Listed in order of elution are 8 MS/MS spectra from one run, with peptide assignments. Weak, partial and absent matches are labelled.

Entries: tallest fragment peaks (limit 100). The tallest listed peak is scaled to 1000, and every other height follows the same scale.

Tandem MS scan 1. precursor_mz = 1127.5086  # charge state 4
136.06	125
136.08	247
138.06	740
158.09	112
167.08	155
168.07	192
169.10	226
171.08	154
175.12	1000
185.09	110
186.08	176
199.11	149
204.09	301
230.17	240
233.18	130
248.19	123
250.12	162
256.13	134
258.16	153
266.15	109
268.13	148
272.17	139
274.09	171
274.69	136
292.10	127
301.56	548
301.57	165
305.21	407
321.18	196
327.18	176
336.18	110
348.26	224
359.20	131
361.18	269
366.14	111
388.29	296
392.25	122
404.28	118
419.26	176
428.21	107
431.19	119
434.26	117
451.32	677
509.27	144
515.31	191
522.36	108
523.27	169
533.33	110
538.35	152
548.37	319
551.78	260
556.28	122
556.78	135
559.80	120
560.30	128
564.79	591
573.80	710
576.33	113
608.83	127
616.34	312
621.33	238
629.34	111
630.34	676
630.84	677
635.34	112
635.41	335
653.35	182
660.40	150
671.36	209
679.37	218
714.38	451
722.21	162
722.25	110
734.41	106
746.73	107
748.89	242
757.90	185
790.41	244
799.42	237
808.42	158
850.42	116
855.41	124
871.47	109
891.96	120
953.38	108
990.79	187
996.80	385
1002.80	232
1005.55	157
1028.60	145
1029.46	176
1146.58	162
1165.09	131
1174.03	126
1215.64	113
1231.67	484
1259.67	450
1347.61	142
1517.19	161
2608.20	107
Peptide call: [+304.2071]-SRGEHSSTLPASTPSYTSGTSPTSLSSLEEDS[+79.9663]DS[+79.9663]SPSRR isolated at M+2 (prob. 25%) or [+304.2071]-SRGEHSSTLPASTPS[+79.9663]YTSGTSPTSLSSLEEDSDSS[+79.9663]PSRR isolated at M+2 (prob. 15%) or [+304.2071]-SRGEHSSTLPAST[+79.9663]PSYTSGTSPTSLSSLEEDSDS[+79.9663]SPSRR isolated at M+2 (prob. 10%) or [+304.2071]-SRGEHSSTLPASTPSYTSGTS[+79.9663]PTSLSSLEEDSDS[+79.9663]SPSRR isolated at M+2 (prob. 10%)
Peak assignments (best match): 136.08 imm(Y), 158.09 y1-NH3, 175.12 y1, 256.13 internal PAS, 258.16 y4^2, 305.21 tag ion, 336.18 y6-H3PO4^2, 392.25 b1, 515.31 y4, 523.27 b7^2, 564.79 b8-H2O^2, 573.80 b8^2, 621.33 b9-H2O^2, 630.34 b9^2, 630.84 b9^2 iso1, 671.36 y6-H3PO4, 714.38 b11^2, 734.41 b4, 748.89 b12-H2O^2, 757.90 b12^2, 799.42 b13-H2O^2, 808.42 b13^2, 871.47 b5, 891.96 b15-NH3^2, 953.38 y8-H3PO4, 1146.58 b8, 1231.67 a9, 1259.67 b9

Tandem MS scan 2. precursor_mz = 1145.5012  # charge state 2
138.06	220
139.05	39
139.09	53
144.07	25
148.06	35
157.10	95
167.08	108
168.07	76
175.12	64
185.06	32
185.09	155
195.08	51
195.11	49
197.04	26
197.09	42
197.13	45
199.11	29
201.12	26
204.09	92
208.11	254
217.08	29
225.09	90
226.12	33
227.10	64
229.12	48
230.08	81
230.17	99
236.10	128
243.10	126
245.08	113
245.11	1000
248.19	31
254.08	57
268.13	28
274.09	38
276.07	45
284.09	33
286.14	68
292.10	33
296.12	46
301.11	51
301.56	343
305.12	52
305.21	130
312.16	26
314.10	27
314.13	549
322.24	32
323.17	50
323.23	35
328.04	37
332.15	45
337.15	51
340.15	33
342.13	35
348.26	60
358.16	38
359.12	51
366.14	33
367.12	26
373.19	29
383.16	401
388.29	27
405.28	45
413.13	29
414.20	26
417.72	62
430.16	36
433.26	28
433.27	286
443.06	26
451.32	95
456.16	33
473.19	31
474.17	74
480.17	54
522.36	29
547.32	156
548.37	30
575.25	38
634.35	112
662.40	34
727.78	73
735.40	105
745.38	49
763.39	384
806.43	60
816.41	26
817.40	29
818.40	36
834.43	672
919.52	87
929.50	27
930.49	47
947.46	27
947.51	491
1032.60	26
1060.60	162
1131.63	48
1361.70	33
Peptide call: [+304.2071]-QNSEALIANDELDC[+57.0215]S[+79.9663]PE isolated at M+1 (prob. 95%) or [+304.2071]-QNSEALIAN[+0.9840]DELDC[+57.0215]S[+79.9663]PE (prob. 5%)
Peak assignments (best match): 148.06 y1, 201.12 internal LD-CO, 217.08 internal SE, 227.10 y2-H2O, 229.12 internal LD, 230.08 internal ND, 245.08 internal DE, 245.11 y2, 276.07 internal DC[+57.0215], 301.11 internal AND, 305.21 tag ion, 314.13 y3-H3PO4, 328.04 internal C[+57.0215]S[+79.9663], 340.15 internal DEL-H2O, 358.16 internal DEL, 359.12 internal NDE, 405.28 a1, 414.20 internal IAND, 430.16 internal ANDE, 433.27 b1, 443.06 internal DC[+57.0215]S[+79.9663], 473.19 internal DELD, 474.17 y4-H3PO4, 547.32 b2, 634.35 b3, 735.40 a4, 745.38 b4-H2O, 763.39 b4, 806.43 a5, 816.41 b5-H2O, 817.40 b5-NH3, 818.40 b5-NH3 iso1, 834.43 b5, 919.52 a6, 929.50 b6-H2O, 930.49 b6-NH3, 947.51 b6, 1032.60 a7, 1060.60 b7, 1131.63 b8

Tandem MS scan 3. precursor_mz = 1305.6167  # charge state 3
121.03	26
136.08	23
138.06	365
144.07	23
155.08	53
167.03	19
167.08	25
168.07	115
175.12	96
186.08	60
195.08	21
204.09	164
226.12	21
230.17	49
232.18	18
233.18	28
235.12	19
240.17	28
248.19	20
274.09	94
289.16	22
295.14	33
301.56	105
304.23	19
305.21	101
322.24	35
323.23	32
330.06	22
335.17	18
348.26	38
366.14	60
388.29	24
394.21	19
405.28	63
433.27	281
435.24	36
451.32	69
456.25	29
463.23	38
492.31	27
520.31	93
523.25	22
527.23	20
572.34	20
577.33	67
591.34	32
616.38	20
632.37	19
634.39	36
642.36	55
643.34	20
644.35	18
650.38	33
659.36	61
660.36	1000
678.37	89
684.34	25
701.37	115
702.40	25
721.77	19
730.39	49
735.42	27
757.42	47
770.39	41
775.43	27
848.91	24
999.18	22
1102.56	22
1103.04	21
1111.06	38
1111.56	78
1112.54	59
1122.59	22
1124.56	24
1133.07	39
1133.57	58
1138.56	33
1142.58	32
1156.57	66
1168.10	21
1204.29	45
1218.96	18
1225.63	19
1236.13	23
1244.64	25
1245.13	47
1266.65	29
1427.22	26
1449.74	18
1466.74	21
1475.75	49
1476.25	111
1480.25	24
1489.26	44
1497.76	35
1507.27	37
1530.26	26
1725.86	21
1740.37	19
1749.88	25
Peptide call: [+304.2071]-QSGTPPGM[+15.9949]GAPGIPGAS[+79.9663]IVGGAGGREPSTTS[+79.9663]GGGQLNR isolated at M+1 (prob. 35%) or [+304.2071]-QSGT[+79.9663]PPGM[+15.9949]GAPGIPGASIVGGAGGREPSTTS[+79.9663]GGGQLNR isolated at M+1 (prob. 20%) or [+304.2071]-QSGTPPGM[+15.9949]GAPGIPGAS[+79.9663]IVGGAGGREPS[+79.9663]TTSGGGQLNR isolated at M+1 (prob. 5%)
Peak assignments (best match): 175.12 y1, 226.12 internal GAP, 289.16 y2, 305.21 tag ion, 405.28 a1, 433.27 b1, 492.31 a2, 520.31 b2, 527.23 y10-NH3^2, 577.33 b3, 644.35 y6, 650.38 a4, 660.36 b4-H2O, 678.37 b4, 684.34 y7-NH3, 701.37 y7, 757.42 b5-H2O, 770.39 y8-H3PO4, 775.43 b5, 1156.57 y12-H3PO4

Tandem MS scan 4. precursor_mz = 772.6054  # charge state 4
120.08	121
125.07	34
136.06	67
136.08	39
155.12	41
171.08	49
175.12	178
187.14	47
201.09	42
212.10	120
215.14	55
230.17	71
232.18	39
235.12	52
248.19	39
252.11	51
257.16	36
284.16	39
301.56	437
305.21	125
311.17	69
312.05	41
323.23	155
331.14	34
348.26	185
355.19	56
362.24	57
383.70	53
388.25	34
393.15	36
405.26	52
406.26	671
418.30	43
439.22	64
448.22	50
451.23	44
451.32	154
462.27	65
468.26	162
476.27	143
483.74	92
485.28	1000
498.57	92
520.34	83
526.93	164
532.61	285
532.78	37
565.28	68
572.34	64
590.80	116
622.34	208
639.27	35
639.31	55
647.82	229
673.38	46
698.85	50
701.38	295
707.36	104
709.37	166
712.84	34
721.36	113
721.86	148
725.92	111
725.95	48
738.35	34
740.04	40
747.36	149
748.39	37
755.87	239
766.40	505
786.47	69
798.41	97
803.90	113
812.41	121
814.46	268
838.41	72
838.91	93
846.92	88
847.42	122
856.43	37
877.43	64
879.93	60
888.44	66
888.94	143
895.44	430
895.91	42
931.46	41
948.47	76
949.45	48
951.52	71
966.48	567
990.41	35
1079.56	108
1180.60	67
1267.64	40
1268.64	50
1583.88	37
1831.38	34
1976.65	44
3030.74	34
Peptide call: [+304.2071]-TPS[+79.9663]ELHNDNFS[+79.9663]LSTIAEGSHPNVR isolated at M+1 (prob. 90%)
Peak assignments: 120.08 imm(F), 175.12 y1, 187.14 internal TI-CO, 201.09 internal AE, 212.10 internal PN, 215.14 internal TI, 235.12 internal HP, 252.11 internal HN, 257.16 y2-NH3, 305.21 tag ion, 311.17 internal PNV, 355.19 y6^2, 383.70 y7^2, 406.26 b1, 439.22 y8-H2O^2, 448.22 y8^2, 468.26 y4-NH3, 476.27 b6-H3PO4^2, 483.74 y9^2, 485.28 y4, 572.34 b3-H3PO4, 622.34 y5, 647.82 b9-H3PO4^2, 701.38 b4-H3PO4, 709.37 y6, 721.36 b10-H3PO4^2, 721.86 b10-H3PO4^2 iso1, 748.39 y7-H2O, 766.40 y7, 814.46 b5-H3PO4, 877.43 y8-H2O, 895.44 y8, 948.47 y9-H2O, 949.45 y9-NH3, 951.52 b6-H3PO4, 966.48 y9, 1079.56 y10, 1180.60 y11, 1267.64 y12, 1268.64 y12 iso1

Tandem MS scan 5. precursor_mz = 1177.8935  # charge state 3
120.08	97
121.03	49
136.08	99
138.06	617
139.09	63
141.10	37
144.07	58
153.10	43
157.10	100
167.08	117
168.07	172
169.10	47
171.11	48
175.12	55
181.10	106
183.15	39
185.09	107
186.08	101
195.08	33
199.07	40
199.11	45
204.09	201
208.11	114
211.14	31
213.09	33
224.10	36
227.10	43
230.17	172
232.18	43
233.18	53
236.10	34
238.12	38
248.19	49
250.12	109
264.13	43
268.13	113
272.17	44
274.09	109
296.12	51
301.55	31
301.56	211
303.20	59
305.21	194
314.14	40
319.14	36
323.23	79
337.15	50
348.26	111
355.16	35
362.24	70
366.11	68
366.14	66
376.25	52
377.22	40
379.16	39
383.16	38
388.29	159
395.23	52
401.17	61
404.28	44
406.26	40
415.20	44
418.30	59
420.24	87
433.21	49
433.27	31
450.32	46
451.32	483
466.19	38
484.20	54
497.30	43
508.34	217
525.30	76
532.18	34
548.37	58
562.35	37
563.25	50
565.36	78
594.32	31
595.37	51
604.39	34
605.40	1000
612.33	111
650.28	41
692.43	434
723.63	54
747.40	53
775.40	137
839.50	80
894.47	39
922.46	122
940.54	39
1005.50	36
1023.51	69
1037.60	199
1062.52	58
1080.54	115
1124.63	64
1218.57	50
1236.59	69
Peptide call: [+304.2071]-GYSYFTGSS[+79.9663]PPLS[+79.9663]PSTPSESPTFSPGK[+304.2071] isolated at M+1 (prob. 30%) or [+304.2071]-GYSYFTGSS[+79.9663]PPLSPST[+79.9663]PSESPTFSPGK[+304.2071] isolated at M+1 (prob. 20%) or [+304.2071]-GYSYFTGSSPPLS[+79.9663]PST[+79.9663]PSESPTFSPGK[+304.2071] isolated at M+1 (prob. 5%) or [+304.2071]-GYSYFTGS[+79.9663]SPPLS[+79.9663]PSTPSESPTFSPGK[+304.2071] isolated at M+1 (prob. 5%)
Peak assignments (best match): 120.08 imm(F), 136.08 imm(Y), 296.12 internal PSE-H2O, 303.20 y3^2, 305.21 tag ion, 314.14 internal PSE, 362.24 b1, 401.17 internal PSES, 433.21 internal SPTF, 451.32 y1, 497.30 a2, 508.34 y2, 525.30 b2, 594.32 b3-H2O, 605.40 y3, 612.33 b3, 692.43 y4, 747.40 a4, 775.40 b4, 839.50 y5, 894.47 a5, 922.46 b5, 940.54 y6, 1005.50 b6-H2O, 1023.51 b6, 1037.60 y7, 1062.52 b7-H2O, 1080.54 b7, 1124.63 y8, 1236.59 b9-H3PO4

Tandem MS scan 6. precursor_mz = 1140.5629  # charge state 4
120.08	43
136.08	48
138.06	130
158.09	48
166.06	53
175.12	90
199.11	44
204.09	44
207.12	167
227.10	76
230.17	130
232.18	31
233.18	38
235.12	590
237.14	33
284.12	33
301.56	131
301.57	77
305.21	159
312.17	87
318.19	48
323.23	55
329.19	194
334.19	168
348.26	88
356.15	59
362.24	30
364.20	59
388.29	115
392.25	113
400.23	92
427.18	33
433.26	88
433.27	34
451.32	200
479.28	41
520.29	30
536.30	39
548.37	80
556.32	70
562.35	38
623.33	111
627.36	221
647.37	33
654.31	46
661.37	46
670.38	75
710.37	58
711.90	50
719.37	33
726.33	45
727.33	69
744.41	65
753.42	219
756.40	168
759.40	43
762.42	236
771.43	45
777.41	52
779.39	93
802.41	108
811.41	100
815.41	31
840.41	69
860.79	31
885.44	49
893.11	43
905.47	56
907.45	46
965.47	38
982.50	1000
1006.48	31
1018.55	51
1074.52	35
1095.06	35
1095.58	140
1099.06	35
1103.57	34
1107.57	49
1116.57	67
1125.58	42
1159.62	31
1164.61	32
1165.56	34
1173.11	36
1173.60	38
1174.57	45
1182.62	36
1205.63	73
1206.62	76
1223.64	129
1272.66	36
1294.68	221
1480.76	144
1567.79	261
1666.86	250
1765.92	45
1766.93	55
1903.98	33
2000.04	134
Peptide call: [+304.2071]-SSGSSS[+79.9663]QK[+304.2071]TT[+79.9663]PEGSELNIPHVVSWAQIPEEAGVAPGR isolated at M+1 (prob. 50%) or [+304.2071]-SSGSSS[+79.9663]QK[+304.2071]TTPEGS[+79.9663]ELNIPHVVSWAQIPEEAGVAPGR isolated at M+1 (prob. 25%) or [+304.2071]-SSGSSS[+79.9663]QK[+304.2071]T[+79.9663]TPEGSELNIPHVVSWAQIPEEAGVAPGR isolated at M+1 (prob. 10%)
Peak assignments (best match): 158.09 y1-NH3, 175.12 y1, 199.11 internal PE-CO, 207.12 internal PH-CO, 227.10 internal PE, 235.12 internal PH, 237.14 internal HV, 284.12 internal PEG, 305.21 tag ion, 312.17 y3-NH3, 329.19 y3, 334.19 internal PHV, 356.15 internal PEE, 392.25 b1, 400.23 y4, 427.18 internal PEEA, 433.26 internal PHVV, 479.28 b2, 520.29 internal PHVVS, 536.30 b3, 556.32 y6, 623.33 b4, 627.36 y7, 670.38 b8-H3PO4^2, 710.37 b5, 719.37 b8^2, 756.40 y8, 779.39 b6-H3PO4, 811.41 b10-H3PO4^2, 885.44 y9, 907.45 b7-H3PO4, 965.47 y10-NH3, 982.50 y10, 1006.48 y34^4, 1095.58 y11, 1174.57 b17-H3PO4^2, 1205.63 y12-H2O, 1206.62 y12-NH3, 1223.64 y12, 1294.68 y13, 1480.76 y14, 1567.79 y15, 1666.86 y16, 1765.92 y17, 1766.93 y17 iso1, 2000.04 y19

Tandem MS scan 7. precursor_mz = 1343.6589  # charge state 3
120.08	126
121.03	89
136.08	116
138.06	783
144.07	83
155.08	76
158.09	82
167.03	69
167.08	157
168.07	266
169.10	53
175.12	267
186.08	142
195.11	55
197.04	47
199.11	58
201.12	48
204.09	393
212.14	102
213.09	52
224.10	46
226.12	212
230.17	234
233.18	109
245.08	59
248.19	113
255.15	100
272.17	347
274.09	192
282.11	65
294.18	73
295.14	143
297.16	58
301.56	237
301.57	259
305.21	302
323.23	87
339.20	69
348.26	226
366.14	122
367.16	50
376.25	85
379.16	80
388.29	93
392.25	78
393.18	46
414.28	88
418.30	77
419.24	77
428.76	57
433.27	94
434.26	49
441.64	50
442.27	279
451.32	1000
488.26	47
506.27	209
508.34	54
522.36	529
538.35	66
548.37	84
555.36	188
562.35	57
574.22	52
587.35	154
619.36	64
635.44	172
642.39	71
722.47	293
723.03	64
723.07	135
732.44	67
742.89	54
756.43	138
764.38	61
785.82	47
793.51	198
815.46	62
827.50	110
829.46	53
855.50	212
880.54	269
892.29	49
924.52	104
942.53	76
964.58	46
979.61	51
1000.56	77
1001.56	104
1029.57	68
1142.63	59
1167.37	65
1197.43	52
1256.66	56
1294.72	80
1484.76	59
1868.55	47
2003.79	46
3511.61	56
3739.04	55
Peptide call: [+304.2071]-HLSNVSSTGS[+79.9663]IDM[+15.9949]VDS[+79.9663]PQLATLADEVSASLAK[+304.2071] isolated at M+1 (prob. 45%) or [+304.2071]-HLSNVSST[+79.9663]GSIDM[+15.9949]VDS[+79.9663]PQLATLADEVSASLAK[+304.2071] isolated at M+1 (prob. 30%) or [+304.2071]-HLSNVSS[+79.9663]TGSIDM[+15.9949]VDS[+79.9663]PQLATLADEVSASLAK[+304.2071] isolated at M+1 (prob. 10%) or [+304.2071]-HLSNVSSTGS[+79.9663]IDM[+15.9949]VDSPQLAT[+79.9663]LADEVSASLAK[+304.2071] isolated at M+1 (prob. 5%)
Peak assignments (best match): 305.21 tag ion, 339.20 internal PQL, 414.28 a1, 442.27 b1, 451.32 y1, 522.36 y2, 555.36 b2, 635.44 y3, 642.39 b3, 722.47 y4, 742.89 b12-H3PO4^2, 756.43 b4, 793.51 y5, 827.50 a5, 855.50 b5, 880.54 y6, 924.52 b6-H2O, 942.53 b6, 979.61 y7, 1029.57 b7, 1256.66 b10-H3PO4, 1294.72 y10, 1484.76 b12-H3PO4

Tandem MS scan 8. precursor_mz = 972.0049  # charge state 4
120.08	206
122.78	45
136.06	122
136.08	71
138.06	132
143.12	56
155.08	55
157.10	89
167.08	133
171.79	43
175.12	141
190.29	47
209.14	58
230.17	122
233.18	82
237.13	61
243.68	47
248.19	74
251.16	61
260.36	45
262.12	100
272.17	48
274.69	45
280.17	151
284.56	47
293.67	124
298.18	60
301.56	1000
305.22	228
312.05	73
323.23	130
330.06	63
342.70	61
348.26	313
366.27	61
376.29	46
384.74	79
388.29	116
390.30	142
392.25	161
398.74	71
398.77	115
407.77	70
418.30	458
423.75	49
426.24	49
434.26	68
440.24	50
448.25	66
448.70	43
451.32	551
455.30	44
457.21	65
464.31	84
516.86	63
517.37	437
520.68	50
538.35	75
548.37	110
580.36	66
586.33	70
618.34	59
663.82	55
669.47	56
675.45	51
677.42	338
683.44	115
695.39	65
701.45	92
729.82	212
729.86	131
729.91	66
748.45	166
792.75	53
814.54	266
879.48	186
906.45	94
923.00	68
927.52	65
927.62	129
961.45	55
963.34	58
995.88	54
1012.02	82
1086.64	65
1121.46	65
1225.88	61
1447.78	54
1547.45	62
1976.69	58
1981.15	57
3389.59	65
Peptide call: [+304.2071]-IVPSLLFNLQHVEEAESRS[+79.9663]PS[+79.9663]PLQAPEK[+304.2071] isolated at M+1 (prob. 55%) or [+304.2071]-IVPSLLFNLQHVEEAES[+79.9663]RS[+79.9663]PSPLQAPEK[+304.2071] isolated at M+1 (prob. 15%) or [+304.2071]-IVPSLLFNLQHVEEAES[+79.9663]RSPS[+79.9663]PLQAPEK[+304.2071] isolated at M+1 (prob. 15%)
Peak assignments (best match): 120.08 imm(F), 280.17 internal PSL-H2O, 298.18 internal PSL, 305.22 tag ion, 390.30 a1, 418.30 b1, 451.32 y1, 517.37 b2, 580.36 y2, 677.42 y3, 683.44 b4-H2O, 701.45 b4, 748.45 y4, 814.54 b5, 927.62 b6, 1086.64 y7

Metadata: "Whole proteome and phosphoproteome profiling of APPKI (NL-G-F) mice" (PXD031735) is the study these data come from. Biological source: Mus musculus. The sample: material: brain. Digestion was done with trypsin. The fragmentation method was HCD, and the measurements were made on Q Exactive HF.